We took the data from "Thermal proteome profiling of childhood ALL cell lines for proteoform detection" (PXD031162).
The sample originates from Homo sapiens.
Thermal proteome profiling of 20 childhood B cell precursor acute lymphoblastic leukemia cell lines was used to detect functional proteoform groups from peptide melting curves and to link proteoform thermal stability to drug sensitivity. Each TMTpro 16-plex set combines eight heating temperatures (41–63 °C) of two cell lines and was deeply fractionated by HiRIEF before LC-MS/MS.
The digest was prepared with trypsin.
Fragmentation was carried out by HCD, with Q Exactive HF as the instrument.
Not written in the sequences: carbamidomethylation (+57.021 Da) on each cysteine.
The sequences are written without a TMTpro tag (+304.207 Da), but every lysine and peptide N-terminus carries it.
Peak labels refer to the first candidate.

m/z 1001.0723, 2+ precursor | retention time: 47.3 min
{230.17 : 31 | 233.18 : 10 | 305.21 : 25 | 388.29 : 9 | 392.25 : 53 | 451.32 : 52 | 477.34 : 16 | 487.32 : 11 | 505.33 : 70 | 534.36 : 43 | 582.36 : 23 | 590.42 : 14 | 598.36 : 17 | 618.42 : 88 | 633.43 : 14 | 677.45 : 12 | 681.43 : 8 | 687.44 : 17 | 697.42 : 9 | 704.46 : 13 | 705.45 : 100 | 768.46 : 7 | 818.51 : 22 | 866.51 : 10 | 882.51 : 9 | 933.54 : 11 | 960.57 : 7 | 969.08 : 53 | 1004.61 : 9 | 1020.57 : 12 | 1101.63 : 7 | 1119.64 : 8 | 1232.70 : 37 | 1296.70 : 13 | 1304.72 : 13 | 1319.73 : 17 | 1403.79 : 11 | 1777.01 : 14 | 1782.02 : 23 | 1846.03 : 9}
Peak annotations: y1 +K at 451.32 | y2 +M[Oxidation] at 598.36 | y3 +V at 697.42 | y4 +A at 768.46 | y5 +N at 882.51 | y9 at 1296.70 | b1 +S at 392.25 | b2 +L at 505.33 | b3 +L at 618.42 | b4 +S at 705.45 | b6 +PM at 933.54 | b7 +S at 1020.57 | b8 +V at 1119.64 | b10 +NA at 1304.72 | b11 +V at 1403.79 | y2-CH4SO at 534.36 | y3-CH4SO at 633.43 | y4-CH4SO at 704.46 | y5-CH4SO at 818.51 | y7-CH4SO at 1004.61 | y9-CH4SO at 1232.70 | y10-CH4SO at 1319.73 | b2-H2O at 487.32 | b4-H2O at 687.44 | b8-H2O at 1101.63 | a2 at 477.34 | a3 at 590.42 | a4 at 677.45 | precursor-CH4SO²⁺ at 969.08 | tag ion at 305.21
Peptide matches: {"SLLSPMSVNAVM[Oxidation]K": "99%"}
Chemical formula: C75[13C]14H155N17[15N]4O25S2 | Mass error: +0.2 ppm | Share of listed intensity explained: 84% | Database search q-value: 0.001 | Protein match: T-complex protein 1 subunit delta (CCT4, P50991) | Residues: 181-193 | Organism: Homo sapiens | Residues the ladder does not order: P5-M6